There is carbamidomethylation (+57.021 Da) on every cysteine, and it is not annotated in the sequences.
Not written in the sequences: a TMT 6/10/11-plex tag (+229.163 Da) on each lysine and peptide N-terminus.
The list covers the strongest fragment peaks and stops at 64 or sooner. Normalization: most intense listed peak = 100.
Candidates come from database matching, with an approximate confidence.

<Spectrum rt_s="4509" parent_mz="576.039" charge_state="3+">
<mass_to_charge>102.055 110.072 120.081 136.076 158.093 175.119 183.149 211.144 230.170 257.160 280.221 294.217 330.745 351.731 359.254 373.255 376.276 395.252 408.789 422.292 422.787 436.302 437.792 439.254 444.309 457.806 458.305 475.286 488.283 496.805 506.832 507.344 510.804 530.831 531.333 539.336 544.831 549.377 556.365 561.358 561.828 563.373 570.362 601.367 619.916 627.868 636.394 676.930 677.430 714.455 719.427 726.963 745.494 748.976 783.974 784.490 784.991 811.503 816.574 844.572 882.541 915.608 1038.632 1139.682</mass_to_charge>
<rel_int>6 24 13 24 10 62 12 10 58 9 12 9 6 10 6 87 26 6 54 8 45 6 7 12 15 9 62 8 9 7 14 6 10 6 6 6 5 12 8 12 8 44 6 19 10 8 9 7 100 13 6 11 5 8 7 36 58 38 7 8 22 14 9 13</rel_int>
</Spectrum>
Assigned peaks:
mz,ion
158.093,y1-NH3
175.119,y1
183.149,int. PI-CO
211.144,int. PI
230.170,intact tag
257.160,y2-NH3
294.217,b1^2
373.255,y3
422.787,b4^2
439.254,int. PIID
458.305,b5^2
488.283,y4
506.832,b6^2
561.828,y11-NH3^2
563.373,b7^2
570.362,parent-NH3^3
601.367,y5
619.916,b8^2
677.430,b9^2
714.455,y6
726.963,b10^2
745.494,b3
811.503,y7
816.574,a4
844.572,b4
882.541,y8
915.608,b5
1038.632,y10
1139.682,y11
Possible identities:
1) KTGVAPIIDVVR, probability 0.99
Modified residues: only the fixed ones
Formula: C73[13C]8H142N18[15N]2O20
Monoisotopic mass: 1725.0918 Da
Intensity explained: 62%
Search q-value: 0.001
Organism: Mus musculus
Peptide ends: one end was not made by the enzyme
Order not shown by the fragments: none

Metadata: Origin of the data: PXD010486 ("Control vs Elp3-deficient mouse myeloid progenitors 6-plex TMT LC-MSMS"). Species of origin: Mus musculus. Recorded for this sample: material: bone marrow myeloid progenitor cells (Lineage- Sca1- Kit+); genotypes mixed: control (Elp3 floxed) and Elp3-deficient (Elp3 floxed vav-iCre), 3 each. Proteins were subjected to digestion with trypsin. What were the spectra measured on? Q Exactive.